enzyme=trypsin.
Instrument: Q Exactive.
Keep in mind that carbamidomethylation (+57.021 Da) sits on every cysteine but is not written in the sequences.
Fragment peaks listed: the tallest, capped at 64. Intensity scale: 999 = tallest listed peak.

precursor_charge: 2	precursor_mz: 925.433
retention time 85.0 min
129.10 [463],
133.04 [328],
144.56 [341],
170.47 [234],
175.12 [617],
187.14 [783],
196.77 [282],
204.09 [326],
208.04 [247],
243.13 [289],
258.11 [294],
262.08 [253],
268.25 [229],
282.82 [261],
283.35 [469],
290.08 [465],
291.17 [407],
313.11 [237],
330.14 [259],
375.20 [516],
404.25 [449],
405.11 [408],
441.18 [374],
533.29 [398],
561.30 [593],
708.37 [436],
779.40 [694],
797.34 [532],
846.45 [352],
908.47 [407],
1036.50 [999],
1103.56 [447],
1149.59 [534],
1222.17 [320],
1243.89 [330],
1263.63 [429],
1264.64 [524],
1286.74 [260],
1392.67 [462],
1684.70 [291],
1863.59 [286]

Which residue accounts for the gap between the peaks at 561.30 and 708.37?
The gap equals 147.07 and corresponds to phenylalanine (F), which has a residue mass of 147.07.

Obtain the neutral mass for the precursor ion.
Taking the proton mass 1.00728 off the m/z and then multiplying by 2 gives 1848.851 Da.

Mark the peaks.
175.12 y1 +R | 375.20 y3 +AE | 561.30 y5 +SV | 708.37 y6 +F | 779.40 y7 +A | 1036.50 y9 +EQ | 1149.59 y10 +L | 1263.63 y11 +N | 1392.67 y12 +E | 330.14 b3 +QSN | 313.11 b3-NH3 | 441.18 b4-NH3 | 797.34 b7-NH3 | 1264.64 y11 M+1

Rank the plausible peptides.
QSNQENLEQAFSVAER, probability 0.90

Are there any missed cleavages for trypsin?
None were missed.